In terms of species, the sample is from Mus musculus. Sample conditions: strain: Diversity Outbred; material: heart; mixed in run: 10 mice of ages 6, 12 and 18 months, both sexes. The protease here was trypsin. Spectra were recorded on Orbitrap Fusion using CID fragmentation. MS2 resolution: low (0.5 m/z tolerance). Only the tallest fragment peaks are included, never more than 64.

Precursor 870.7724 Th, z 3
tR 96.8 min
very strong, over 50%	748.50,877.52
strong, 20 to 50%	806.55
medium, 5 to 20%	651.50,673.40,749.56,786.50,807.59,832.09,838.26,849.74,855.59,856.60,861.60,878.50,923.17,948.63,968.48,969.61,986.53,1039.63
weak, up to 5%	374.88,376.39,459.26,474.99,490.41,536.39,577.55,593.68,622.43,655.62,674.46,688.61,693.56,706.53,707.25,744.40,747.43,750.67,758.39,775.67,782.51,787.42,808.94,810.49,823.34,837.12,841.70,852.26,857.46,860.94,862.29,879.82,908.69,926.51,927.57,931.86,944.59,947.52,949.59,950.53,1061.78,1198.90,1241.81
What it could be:
1) [+229.1629]-GGDYALAPGSQTSDLSLPDC[+57.0215]K[+229.1629] (prob. 99%)
PTMs: a TMT 6/10/11-plex tag on the N-terminus, carbamidomethylation on C20 and a TMT 6/10/11-plex tag on K21
Formula: C106[13C]8H182N26[15N]2O39S
Error: -3.6 ppm
Backbone bonds with an ion: 12 of 20
Precursor neutral mass: 2609.295 Da
Peak annotations:
mz,ion
376.39,y1
536.39,y2
651.50,y3
748.50,y4
861.60,y5
948.63,y6
474.99,y6^2+
1061.78,y7
459.26,b3
622.43,b4
693.56,b5
806.55,b6
877.52,b7
775.67,b14^2+
832.09,b15^2+
923.17,b17-18^2+
749.56,y4 isotope
807.59,b6 isotope
878.50,b7 isotope
949.59,y6 isotope